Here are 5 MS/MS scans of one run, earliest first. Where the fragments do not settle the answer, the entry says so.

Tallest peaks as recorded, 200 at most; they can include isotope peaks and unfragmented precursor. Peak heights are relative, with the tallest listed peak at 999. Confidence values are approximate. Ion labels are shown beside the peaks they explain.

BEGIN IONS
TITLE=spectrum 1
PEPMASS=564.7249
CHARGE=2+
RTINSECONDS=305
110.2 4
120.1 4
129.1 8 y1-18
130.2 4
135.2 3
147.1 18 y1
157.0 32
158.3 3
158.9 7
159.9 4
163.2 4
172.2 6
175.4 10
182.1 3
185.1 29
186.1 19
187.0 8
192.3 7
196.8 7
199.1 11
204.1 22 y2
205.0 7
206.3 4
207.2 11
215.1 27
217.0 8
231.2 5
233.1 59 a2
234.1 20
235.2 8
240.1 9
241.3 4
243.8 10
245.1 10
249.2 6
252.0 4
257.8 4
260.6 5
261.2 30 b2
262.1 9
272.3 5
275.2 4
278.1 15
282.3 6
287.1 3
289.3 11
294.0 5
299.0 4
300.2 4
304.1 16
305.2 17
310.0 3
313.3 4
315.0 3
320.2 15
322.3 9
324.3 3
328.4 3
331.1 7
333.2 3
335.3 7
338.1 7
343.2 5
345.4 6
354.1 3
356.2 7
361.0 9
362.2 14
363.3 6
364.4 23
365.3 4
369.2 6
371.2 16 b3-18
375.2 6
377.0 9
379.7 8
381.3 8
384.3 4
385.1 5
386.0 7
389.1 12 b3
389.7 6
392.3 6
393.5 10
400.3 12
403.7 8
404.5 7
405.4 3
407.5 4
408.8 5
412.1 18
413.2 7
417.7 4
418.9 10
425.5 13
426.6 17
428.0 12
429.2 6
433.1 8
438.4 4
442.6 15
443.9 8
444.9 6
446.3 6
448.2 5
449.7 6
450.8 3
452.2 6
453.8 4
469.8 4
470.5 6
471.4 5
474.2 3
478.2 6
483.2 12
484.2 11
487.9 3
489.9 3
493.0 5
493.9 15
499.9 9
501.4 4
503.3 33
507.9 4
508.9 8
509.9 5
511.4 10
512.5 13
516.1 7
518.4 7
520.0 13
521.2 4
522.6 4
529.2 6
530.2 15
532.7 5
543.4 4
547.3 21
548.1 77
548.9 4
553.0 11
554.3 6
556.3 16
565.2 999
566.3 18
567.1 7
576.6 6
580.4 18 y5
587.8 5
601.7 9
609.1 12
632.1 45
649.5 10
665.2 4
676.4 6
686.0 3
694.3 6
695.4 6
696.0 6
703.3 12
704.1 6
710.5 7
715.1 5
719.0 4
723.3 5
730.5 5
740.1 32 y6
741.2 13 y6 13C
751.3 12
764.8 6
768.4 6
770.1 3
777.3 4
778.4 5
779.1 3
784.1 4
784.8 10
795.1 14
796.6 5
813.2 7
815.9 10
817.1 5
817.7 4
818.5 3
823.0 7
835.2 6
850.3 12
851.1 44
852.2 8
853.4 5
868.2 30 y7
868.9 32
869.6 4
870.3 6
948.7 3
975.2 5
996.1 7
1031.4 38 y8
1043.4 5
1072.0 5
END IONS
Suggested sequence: PYQC[Carbamidomethyl]DTC[Carbamidomethyl]GK
Confidence in the match: medium, 80%
Not ruled out: PYQC[Carbamidomethyl]SEC[Carbamidomethyl]GK - very low, 10%
Neutral mass: 1127.435 Da

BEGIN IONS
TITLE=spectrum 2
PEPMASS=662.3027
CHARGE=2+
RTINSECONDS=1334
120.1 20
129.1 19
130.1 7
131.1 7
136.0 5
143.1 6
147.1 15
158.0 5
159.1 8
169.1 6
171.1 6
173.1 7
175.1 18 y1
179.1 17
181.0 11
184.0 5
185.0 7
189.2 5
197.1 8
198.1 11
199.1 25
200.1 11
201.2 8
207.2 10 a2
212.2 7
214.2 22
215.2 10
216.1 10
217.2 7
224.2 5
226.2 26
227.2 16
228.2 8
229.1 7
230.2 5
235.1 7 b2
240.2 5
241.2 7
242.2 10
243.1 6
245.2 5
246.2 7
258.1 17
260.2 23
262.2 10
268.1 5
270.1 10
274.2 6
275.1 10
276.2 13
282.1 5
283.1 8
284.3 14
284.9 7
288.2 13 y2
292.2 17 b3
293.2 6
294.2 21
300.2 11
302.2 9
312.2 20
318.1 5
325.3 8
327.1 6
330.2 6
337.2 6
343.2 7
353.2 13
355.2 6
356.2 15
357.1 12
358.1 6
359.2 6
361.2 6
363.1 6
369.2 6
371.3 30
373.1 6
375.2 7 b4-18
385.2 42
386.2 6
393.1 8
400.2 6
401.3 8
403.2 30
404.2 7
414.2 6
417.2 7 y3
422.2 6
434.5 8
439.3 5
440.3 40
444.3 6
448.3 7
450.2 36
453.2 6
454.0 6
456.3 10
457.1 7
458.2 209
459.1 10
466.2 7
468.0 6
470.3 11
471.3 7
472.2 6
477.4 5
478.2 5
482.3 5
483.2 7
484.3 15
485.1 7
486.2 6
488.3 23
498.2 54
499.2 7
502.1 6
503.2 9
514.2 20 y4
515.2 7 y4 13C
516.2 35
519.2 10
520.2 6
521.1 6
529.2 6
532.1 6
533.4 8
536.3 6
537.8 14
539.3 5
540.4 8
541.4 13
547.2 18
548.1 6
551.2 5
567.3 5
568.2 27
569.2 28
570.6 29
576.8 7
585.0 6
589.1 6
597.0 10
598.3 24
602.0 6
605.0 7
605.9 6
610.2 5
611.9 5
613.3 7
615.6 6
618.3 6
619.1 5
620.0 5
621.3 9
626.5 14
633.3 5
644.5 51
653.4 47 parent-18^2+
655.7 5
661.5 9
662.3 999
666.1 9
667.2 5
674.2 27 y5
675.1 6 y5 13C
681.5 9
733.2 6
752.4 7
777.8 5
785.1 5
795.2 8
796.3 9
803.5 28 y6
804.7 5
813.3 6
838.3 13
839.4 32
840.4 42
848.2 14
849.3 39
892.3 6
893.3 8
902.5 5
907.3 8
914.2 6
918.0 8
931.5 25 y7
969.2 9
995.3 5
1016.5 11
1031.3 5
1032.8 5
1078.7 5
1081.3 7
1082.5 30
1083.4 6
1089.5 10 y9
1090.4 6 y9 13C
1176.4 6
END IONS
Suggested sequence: FSGTQEC[Carbamidomethyl]PELR
Confidence in the match: fairly high, 90%
Not ruled out: none
Molecular formula: C55H86N16O20S | Explained intensity: 8% | Neutral mass: 1322.591 Da | Specificity: one end was not made by the enzyme

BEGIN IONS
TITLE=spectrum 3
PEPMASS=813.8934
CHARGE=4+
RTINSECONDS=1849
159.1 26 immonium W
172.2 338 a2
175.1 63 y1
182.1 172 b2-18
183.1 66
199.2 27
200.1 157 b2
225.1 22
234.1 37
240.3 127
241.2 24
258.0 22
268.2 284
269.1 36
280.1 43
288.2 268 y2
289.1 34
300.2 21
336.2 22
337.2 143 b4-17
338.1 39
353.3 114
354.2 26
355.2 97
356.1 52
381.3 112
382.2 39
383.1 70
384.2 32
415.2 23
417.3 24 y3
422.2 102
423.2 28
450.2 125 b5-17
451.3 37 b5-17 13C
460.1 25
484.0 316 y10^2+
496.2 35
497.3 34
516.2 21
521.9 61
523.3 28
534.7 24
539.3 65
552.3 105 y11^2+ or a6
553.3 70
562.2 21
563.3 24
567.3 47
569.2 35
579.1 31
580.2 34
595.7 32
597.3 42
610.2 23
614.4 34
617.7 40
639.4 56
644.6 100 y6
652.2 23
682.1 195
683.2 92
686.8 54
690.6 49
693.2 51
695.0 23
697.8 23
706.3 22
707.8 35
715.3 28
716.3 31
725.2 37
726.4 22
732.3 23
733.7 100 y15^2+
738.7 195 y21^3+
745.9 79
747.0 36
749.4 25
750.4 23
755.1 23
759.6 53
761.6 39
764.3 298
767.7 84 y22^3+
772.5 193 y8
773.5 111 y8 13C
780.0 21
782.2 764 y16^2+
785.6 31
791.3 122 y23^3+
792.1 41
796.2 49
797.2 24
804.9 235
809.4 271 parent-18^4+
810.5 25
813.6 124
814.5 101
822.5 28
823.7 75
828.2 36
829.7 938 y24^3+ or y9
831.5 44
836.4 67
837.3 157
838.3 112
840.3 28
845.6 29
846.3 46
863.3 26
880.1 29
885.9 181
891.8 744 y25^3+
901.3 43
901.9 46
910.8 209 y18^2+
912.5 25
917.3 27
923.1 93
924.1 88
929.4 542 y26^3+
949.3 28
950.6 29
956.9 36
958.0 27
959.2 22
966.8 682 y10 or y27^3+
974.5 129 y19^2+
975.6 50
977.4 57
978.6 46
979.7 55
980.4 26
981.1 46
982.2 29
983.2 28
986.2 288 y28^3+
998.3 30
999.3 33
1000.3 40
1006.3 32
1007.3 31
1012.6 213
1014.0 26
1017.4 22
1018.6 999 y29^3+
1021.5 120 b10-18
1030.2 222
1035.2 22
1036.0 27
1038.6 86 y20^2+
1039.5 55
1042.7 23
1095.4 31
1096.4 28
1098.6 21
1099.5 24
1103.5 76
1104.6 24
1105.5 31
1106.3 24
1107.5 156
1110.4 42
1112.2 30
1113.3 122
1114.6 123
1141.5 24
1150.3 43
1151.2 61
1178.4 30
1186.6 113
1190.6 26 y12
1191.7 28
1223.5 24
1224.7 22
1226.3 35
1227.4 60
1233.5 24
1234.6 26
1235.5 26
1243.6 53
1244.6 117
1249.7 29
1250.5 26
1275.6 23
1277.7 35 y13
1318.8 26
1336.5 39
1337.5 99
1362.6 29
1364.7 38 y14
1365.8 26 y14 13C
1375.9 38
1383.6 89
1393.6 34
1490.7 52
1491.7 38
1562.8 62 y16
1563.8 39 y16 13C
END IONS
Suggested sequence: QAPGLLWDASHQQEQPTSSSHHGGAGAVEIR at M+1
Confidence in the match: medium, 75%
Not ruled out: QAPGLLWDASHQQEQ[Deamidated]PTSSSHHGGAGAVEIR - very low, 5%
Neutral mass: 3251.544 Da (M+1 peak)

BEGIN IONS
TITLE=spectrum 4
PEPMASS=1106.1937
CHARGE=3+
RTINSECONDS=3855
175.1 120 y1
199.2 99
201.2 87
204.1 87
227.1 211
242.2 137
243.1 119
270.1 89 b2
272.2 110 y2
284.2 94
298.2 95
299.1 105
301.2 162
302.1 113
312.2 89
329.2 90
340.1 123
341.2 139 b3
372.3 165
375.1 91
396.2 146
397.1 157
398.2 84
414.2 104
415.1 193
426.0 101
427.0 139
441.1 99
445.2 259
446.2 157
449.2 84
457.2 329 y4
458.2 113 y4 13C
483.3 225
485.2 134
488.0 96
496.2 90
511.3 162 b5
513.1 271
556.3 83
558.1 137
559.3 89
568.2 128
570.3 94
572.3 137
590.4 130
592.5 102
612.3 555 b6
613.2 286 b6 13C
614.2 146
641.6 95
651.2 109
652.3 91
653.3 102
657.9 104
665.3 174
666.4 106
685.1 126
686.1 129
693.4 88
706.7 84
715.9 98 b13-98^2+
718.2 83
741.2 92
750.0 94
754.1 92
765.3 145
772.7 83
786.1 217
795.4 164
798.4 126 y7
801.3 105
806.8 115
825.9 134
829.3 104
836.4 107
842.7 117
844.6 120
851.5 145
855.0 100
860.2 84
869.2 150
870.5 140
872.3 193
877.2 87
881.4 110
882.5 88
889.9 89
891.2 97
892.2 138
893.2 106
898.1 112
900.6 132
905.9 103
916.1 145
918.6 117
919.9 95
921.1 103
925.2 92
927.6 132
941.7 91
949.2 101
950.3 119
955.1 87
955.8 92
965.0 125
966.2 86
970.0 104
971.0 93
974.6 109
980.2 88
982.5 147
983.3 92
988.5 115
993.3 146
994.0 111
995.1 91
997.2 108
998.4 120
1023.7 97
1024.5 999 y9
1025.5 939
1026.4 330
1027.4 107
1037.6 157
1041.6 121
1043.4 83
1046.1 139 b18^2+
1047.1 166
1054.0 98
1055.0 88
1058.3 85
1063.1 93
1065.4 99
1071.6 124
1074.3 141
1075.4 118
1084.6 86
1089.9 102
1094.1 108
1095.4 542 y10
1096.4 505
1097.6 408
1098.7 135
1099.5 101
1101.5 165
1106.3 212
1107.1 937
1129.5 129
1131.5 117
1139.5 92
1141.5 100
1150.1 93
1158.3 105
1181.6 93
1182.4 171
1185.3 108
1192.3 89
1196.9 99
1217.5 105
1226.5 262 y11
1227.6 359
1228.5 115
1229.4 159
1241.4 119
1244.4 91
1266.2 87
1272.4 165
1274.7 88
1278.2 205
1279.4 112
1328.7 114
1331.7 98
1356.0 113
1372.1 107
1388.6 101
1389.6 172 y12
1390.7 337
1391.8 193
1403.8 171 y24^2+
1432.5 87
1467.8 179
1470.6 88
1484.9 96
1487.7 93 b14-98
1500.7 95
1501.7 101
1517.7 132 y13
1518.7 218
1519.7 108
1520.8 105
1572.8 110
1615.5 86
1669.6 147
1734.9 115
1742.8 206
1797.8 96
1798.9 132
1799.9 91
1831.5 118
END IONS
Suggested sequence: RLAGITPC[Carbamidomethyl]T[Phospho]ETFTGTLQYMAPEIIDQGPR
Confidence in the match: low, 60%
Not ruled out: RLAGITPC[Carbamidomethyl]TET[Phospho]FTGTLQYMAPEIIDQGPR - very low, 25%; RLAGITPC[Carbamidomethyl]TETFT[Phospho]GTLQYMAPEIIDQGPR - very low, 5%
Neutral mass: 3315.559 Da

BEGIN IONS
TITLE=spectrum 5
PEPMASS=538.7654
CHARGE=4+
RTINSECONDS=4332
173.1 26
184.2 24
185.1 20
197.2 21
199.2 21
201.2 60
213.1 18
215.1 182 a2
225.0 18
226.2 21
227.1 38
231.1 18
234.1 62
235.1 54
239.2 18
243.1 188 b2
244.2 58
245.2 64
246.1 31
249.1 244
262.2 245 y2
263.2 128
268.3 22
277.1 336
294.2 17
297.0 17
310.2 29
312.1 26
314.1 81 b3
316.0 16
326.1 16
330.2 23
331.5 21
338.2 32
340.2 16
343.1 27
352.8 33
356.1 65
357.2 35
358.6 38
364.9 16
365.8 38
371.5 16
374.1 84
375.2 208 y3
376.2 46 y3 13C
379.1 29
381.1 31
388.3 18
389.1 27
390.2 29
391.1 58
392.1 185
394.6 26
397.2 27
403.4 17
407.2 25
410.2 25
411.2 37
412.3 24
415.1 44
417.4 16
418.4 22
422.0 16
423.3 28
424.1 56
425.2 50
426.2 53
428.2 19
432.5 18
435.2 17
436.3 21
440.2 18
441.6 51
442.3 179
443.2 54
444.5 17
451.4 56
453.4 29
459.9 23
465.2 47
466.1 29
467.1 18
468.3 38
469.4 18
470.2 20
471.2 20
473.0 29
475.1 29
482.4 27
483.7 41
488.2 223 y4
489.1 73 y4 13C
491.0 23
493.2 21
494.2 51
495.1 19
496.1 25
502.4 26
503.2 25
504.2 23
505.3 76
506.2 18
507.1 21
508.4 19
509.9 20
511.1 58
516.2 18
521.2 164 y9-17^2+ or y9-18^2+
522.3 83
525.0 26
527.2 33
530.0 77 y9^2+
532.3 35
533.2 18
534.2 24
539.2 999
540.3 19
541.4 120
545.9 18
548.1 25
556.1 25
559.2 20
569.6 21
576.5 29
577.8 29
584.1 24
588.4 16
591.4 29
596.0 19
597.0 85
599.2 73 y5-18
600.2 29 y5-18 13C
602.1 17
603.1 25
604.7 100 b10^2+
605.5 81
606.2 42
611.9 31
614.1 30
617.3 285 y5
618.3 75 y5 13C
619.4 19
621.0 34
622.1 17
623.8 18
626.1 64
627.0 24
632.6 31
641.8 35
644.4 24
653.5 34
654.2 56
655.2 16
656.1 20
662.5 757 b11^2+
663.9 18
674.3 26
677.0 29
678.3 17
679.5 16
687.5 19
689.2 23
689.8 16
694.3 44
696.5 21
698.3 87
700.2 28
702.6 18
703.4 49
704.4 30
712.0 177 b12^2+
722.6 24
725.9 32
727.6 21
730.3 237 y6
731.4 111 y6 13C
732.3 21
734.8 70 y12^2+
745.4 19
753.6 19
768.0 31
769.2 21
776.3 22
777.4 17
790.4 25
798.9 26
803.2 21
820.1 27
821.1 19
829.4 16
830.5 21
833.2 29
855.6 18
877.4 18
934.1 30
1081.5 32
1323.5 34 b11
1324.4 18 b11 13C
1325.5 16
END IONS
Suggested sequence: IEAELQDIC[Carbamidomethyl]NDVLELLDK and a sodium ion in place of a proton (+21.982 Da), position not fixed by the fragments
Confidence in the match: fairly high, 90%
Not ruled out: none
Neutral mass: 2151.032 Da

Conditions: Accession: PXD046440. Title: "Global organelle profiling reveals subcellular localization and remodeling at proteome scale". Species in the dataset: Homo sapiens and Human coronavirus OC43. The protease used was trypsin. These are HCD spectra acquired on Orbitrap Fusion Lumos. Expect fragment mass errors of up to 0.5 m/z.